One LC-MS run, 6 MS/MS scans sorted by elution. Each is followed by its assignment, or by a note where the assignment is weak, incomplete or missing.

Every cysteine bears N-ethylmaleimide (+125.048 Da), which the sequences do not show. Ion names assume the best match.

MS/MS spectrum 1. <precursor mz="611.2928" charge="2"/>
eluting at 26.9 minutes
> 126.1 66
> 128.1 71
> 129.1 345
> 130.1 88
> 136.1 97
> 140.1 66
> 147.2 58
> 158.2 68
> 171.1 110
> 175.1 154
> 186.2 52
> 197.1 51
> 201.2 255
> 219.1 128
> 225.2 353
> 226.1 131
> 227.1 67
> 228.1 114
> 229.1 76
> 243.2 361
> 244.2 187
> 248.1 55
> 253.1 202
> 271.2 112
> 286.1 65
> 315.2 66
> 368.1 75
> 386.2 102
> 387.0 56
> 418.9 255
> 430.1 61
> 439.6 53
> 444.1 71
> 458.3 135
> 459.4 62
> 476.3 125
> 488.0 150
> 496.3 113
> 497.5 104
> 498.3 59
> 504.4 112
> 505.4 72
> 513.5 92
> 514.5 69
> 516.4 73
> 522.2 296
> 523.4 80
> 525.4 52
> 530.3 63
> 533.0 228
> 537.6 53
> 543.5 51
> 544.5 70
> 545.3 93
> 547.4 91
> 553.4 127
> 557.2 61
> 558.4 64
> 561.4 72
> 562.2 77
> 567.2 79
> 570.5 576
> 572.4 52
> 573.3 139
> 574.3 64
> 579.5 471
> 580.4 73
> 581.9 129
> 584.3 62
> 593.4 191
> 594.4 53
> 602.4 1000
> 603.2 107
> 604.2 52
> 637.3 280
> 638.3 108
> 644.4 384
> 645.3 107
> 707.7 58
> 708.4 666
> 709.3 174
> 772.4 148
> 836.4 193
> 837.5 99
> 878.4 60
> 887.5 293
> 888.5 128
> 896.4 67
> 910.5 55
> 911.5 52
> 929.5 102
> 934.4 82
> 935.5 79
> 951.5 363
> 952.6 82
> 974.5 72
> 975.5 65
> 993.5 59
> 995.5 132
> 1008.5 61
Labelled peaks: y_1 +R 175.1 | y_4 +SM(ox)I 522.2 | y_5 +D 637.3 | y_6 +A 708.4 | y_7 +K 836.4 | y_7 2+ 418.9 | y_8 +D 951.5 | y_8 2+ 476.3 | y_9 2+ +L 533.0 | b_3 +(ac)-DLD 386.2 | b_8 934.4 | b_2-H2O 253.1 | b_3-H2O 368.1 | b_4-H2O 496.3 | b_5-H2O 567.2 | a_2 243.2 | b_2 or y_2-NH3 271.2 | precursor-H2O 2+ 602.4 | y_4 M+1 523.4 | y_5 M+1 638.3 | y_6 M+1 709.3 | y_7 M+1 837.5 | y_8 M+1 952.6
Assignment: (ac)-DLDKADSM(ox)IR - possible, 55% or another sequence or form - possible, 45%

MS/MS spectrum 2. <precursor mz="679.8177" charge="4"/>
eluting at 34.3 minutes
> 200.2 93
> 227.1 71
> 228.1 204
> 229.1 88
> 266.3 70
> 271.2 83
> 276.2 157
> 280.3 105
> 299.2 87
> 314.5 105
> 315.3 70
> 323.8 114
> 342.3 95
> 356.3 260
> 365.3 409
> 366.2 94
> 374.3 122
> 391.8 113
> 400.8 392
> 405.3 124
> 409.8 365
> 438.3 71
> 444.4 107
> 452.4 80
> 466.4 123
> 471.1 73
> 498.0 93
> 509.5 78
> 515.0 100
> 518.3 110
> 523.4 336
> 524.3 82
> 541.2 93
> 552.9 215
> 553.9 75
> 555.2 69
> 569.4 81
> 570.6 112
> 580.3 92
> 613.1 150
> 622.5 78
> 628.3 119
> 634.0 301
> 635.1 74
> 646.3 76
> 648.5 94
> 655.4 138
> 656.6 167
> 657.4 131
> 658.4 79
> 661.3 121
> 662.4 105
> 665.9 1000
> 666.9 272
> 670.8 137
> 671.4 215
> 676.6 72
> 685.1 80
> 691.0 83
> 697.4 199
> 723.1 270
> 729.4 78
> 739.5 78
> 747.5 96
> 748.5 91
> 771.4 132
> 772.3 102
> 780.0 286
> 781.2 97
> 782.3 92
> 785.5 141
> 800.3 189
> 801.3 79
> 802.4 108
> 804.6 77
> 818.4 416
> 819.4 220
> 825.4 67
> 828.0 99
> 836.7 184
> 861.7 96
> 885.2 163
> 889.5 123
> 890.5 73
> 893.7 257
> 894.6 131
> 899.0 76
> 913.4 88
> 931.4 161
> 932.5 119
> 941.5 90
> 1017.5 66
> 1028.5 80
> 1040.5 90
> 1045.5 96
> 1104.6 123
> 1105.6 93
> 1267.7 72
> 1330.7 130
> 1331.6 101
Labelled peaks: y_2 +TR 276.2 | y_3 +E 405.3 | y_4 +L 518.3 | y_5 +H 655.4 | y_6 +M(ox) 802.4 | y_7 +S 889.5 | y_8 +Q 1017.5 | y_8 2+ 509.5 | y_9 +S 1104.6 | y_9 2+ 552.9 | y_11 +PE 1330.7 | y_11 2+ 665.9 | y_12 2+ +N 723.1 | y_13 2+ +N 780.0 | y_14 2+ +L 836.7 | y_15 2+ +N 893.7 | y_16 3+ +I 634.0 | b_4 2+ 280.3 | b_5 +S 646.3 | b_5 2+ 323.8 | b_6 +T 747.5 | b_6 2+ 374.3 | b_7 +A 818.4 | b_7 2+ 409.8 | b_8 +I 931.4 | b_8 2+ 466.4 | b_9 +N 1045.5 | b_9 2+ 523.4 | b_2-H2O 299.2 | b_4-H2O 541.2 | b_6-H2O 729.4 | b_7-H2O 800.3 | b_8-H2O 913.4 | b_9-NH3 1028.5 | b_7 M+1 819.4 | y_7 M+1 890.5 | b_8 M+1 932.5 | y_9 M+1 1105.6 | y_11 M+1 1331.6
Assignment: (ac)-HHNQSTAINLNNPESQSM(ox)HLETR - likely, 80% or another sequence or form - unlikely, 20%

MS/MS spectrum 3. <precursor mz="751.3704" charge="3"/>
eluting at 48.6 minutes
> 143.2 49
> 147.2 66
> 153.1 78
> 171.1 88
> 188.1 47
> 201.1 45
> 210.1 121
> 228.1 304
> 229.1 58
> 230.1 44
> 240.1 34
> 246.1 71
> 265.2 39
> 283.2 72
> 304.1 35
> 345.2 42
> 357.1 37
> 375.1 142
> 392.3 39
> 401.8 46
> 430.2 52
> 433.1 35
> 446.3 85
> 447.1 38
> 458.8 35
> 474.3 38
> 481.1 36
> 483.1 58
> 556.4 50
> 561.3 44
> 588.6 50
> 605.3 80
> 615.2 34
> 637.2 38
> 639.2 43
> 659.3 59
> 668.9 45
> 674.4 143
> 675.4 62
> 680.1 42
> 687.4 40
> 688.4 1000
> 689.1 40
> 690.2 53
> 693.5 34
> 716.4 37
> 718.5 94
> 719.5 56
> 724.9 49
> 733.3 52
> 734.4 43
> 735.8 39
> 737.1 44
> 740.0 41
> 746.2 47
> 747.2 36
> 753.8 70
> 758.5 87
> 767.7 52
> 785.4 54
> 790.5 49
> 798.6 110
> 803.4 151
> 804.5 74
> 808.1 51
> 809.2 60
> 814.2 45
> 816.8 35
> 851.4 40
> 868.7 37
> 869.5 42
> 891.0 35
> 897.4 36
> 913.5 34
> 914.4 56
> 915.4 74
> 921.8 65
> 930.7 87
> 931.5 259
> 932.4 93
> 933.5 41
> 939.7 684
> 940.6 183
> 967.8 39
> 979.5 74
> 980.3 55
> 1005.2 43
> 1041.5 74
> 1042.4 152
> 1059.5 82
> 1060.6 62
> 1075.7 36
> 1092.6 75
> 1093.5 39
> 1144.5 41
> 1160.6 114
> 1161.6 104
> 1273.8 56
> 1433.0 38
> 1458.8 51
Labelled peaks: y_1 +K 147.2 | y_2 +V 246.1 | y_3 +V 345.2 | y_4 +T 446.3 | y_5 +D 561.3 | y_6 +L 674.4 | y_7 +E 803.4 | y_8 +Q 931.5 | y_9 +Q 1059.5 | y_10 +T 1160.6 | y_11 +I 1273.8 | y_13 +GQ 1458.8 | y_14 2+ +H 798.6 | y_16 2+ +GQ 891.0 | y_17 2+ +P 939.7 | y_20 3+ +AGM(ox) 718.5 | b_2 +(ac)-GA 171.1 | b_3 +G 228.1 | b_4 +M(ox) 375.1 | b_9 851.4 | b_10 +Q 979.5 | b_11 +I 1092.6 | y_7-H2O 785.4 | y_8-H2O 913.5 | y_8-NH3 914.4 | y_17-H2O 2+ 930.7 | b_2-H2O 153.1 | b_3-H2O 210.1 | b_4-H2O 357.1 | y_6 M+1 675.4 | y_7 M+1 804.5 | y_8 M+1 932.4 | b_10 M+1 980.3 | y_9 M+1 1060.6 | b_11 M+1 1093.5 | y_10 M+1 1161.6
Assignment: (ac)-GAGM(ox)PGQHGQITQQELDTVVK - probable, 85% or another sequence or form - unlikely, 15%

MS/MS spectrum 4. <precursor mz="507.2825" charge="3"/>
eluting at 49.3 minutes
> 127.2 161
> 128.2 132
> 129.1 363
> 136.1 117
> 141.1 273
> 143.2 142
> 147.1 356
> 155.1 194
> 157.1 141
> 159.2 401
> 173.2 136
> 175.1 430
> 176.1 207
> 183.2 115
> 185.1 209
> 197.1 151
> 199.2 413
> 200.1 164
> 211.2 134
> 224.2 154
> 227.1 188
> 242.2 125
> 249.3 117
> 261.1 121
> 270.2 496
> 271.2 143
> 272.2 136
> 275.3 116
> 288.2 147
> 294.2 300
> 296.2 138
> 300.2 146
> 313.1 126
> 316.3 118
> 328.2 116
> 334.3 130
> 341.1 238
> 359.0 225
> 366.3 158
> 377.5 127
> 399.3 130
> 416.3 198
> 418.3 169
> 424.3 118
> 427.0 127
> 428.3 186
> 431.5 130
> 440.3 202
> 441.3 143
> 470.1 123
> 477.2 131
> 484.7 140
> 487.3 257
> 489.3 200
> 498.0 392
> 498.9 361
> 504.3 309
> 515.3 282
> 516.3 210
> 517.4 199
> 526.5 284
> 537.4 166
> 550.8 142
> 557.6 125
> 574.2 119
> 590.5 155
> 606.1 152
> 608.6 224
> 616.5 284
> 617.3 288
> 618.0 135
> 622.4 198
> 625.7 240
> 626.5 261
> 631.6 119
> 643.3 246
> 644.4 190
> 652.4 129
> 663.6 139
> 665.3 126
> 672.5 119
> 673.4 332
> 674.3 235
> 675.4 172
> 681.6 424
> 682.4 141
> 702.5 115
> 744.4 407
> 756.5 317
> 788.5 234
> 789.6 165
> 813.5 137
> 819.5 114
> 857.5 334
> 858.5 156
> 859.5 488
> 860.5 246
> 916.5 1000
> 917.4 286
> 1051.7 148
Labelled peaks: y_1 +R 175.1 | y_2 +L 288.2 | y_4 +AG 416.3 | y_5 +V 515.3 | y_6 +Q 643.3 | y_7 +L 756.5 | y_8 +T 857.5 | y_9 2+ +H 498.0 | y_10 2+ +G 526.5 | y_11 2+ +Q 590.5 | b_2 +(ac)-VQ 270.2 | b_3 +A 341.1 | b_13 2+ 673.4 | y_1-H2O 157.1 | y_3-NH3 328.2 | y_4-NH3 399.3 | b_8-H2O 859.5 | y_8 M+1 858.5 | b_8-H2O M+1 860.5
Assignment: (ac)-VQAQGHTLQVAGLR - probable, 90%

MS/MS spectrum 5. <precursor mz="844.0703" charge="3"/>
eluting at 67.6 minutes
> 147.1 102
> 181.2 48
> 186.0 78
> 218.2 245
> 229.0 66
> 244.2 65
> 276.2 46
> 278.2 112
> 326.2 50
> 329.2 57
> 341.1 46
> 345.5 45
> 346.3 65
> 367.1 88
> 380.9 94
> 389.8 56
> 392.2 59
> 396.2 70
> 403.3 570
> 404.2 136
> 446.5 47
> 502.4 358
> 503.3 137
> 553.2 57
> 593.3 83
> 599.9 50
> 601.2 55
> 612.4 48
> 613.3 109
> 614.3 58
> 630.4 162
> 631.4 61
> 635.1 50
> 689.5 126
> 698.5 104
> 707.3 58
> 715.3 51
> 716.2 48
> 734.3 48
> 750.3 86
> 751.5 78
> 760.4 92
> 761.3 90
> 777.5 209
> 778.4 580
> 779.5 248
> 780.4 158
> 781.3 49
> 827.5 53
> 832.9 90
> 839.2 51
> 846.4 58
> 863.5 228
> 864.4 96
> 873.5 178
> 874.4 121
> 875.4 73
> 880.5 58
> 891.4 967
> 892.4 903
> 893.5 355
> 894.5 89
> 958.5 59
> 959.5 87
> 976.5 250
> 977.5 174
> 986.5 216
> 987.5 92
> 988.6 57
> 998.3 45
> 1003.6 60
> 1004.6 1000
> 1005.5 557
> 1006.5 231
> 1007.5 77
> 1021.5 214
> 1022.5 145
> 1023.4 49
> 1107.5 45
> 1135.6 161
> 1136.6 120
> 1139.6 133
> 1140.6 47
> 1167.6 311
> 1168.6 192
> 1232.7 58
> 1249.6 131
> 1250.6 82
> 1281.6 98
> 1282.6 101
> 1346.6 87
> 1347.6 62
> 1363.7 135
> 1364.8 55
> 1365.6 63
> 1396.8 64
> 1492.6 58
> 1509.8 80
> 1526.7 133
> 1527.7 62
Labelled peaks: y_1 +K 147.1 | y_2 +A 218.2 | y_3 +Q 346.3 | y_4 +G 403.3 | y_5 +V 502.4 | y_6 +Q 630.4 | y_7 +F 777.5 | y_9 +ED 1021.5 | y_10 +N 1135.6 | y_11 +N 1249.6 | y_12 +N 1363.7 | y_13 +Y 1526.7 | b_5 593.3 | b_6 +N 707.3 | b_7 +A 778.4 | b_8 +I 891.4 | b_9 +I 1004.6 | b_10 +Y 1167.6 | b_11 +N 1281.6 | b_12 2+ +N 698.5 | b_13 +N 1509.8 | y_3-NH3 329.2 | y_6-H2O 612.4 | y_6-NH3 613.3 | b_7-H2O 760.4 | b_8-H2O 873.5 | b_9-H2O 986.5 | b_12-H2O 2+ 689.5 | a_8 863.5 | a_9 976.5 | a_10 1139.6 | y_4 M+1 404.2 | y_5 M+1 503.3 | y_6-NH3 M+1 614.3 | y_6 M+1 631.4 | b_7 M+1 779.5 | b_8-H2O M+1 874.4 | b_9 M+1 1005.5 | y_9 M+1 1022.5 | y_10 M+1 1136.6 | b_10 M+1 1168.6 | y_11 M+1 1250.6 | y_12 M+1 1364.8 | y_13 M+1 1527.7
Assignment: TSRPENAIIYNNNEDFQVGQAK, carrying a sodium ion in place of a proton (+21.982 Da) at an undetermined site - probable, 90%

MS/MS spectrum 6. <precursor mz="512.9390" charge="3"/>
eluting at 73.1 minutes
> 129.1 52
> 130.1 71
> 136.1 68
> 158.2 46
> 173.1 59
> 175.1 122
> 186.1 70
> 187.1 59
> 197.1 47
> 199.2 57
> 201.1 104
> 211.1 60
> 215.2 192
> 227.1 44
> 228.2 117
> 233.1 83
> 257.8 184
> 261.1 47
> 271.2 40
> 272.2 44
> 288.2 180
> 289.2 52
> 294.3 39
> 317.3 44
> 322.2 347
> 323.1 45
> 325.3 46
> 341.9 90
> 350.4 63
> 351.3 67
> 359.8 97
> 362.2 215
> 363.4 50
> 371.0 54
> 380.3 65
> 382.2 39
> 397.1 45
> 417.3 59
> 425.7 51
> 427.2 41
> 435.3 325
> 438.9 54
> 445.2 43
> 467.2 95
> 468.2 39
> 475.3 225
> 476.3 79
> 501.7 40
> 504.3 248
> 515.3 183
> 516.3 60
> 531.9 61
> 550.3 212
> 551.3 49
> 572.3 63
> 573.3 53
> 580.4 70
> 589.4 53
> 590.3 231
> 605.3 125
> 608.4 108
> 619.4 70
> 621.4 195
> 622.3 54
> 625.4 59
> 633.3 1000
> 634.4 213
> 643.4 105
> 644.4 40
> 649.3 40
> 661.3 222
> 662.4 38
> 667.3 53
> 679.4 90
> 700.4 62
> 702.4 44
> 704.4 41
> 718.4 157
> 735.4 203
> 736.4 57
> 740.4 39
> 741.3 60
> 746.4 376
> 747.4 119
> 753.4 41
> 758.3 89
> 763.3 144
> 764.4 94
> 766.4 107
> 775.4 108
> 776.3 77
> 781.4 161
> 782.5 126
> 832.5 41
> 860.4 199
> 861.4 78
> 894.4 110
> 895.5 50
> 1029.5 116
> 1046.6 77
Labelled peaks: y_1 +R 175.1 | y_2 +L 288.2 | y_3 +E 417.3 | y_4 2+ +P 257.8 | y_5 +E 643.4 | y_5 2+ 322.2 | y_11 2+ 661.3 | y_12 2+ +S 704.4 | b_1 +(ac)-S 130.1 | b_4 +SIH 467.2 | b_5 +I 580.4 | b_6 +S 667.3 | b_7 +N 781.4 | b_8 +L 894.4 | b_7-H2O 763.3 | b_4 M+1 468.2 | y_5 M+1 644.4 | b_8 M+1 895.5
Assignment: (ac)-SSIHISNLEPELR - probable, 85% or another sequence or form - unlikely, 15%

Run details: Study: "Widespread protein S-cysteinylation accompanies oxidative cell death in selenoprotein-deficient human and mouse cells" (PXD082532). The study's record names Homo sapiens and Mus musculus. Sample conditions: extract: in-gel tryptic digest. Enzymatic digestion was performed using trypsin. Fragmentation: HCD; instrument: Orbitrap Fusion Lumos. Fragment m/z values are accurate only to about 0.5.